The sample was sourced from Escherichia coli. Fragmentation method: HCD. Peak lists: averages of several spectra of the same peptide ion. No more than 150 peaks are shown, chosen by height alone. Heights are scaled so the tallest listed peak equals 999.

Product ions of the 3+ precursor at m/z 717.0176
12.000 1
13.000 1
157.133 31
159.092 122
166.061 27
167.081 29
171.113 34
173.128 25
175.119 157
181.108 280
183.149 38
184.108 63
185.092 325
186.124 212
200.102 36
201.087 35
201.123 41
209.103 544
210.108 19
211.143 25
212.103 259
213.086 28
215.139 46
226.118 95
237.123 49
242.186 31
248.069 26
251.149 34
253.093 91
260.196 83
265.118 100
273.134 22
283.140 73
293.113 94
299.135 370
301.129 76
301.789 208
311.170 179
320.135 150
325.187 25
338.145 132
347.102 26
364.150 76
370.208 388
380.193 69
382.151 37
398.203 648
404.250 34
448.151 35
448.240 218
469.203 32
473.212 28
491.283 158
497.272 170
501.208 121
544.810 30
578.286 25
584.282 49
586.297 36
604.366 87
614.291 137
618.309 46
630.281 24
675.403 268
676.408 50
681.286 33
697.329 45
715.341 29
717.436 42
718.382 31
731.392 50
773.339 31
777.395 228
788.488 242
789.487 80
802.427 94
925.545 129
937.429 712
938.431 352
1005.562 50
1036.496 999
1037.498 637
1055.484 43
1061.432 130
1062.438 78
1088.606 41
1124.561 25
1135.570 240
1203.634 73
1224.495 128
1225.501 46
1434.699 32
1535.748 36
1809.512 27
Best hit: HAEYITC(cam)ADYHLAISSGIK
Confidence: 0.99
Explained intensity: 30%
Backbone bonds with an ion: 14 of 18
Source protein: Lipopolysaccharide 1,6-galactosyltransferase (waaB, P27127)
Species: Escherichia coli
Stretches of unproven order: H1-A2, C7-A8, S16-G17, I18-K19
Assignments: 260.196 y2 | 404.250 y4 | 491.283 y5 | 604.366 y6 | 675.403 y7 | 788.488 y8 | 925.545 y9 | 1088.606 y10 | 544.810 y10^2 | 1203.634 y11 | 1434.699 y13 | 1535.748 y14 | 209.103 b2 | 338.145 b3 | 501.208 b4 | 614.291 b5 | 715.341 b6 | 1061.432 b9 | 1224.495 b10 | 681.286 b11^2 | 773.339 b13^2 | 242.186 y2-18 | 320.135 b3-18 | 697.329 b6-18 | 181.108 a2 | 473.212 a4 | 586.297 a5 | 347.102 internal C(cam)AD | 364.150 internal AEY | 448.151 internal TC(cam)AD | 210.108 b2 M+1 | 676.408 y7 M+1 | 789.487 y8 M+1 | 1062.438 b9 M+1 | 1225.501 b10 M+1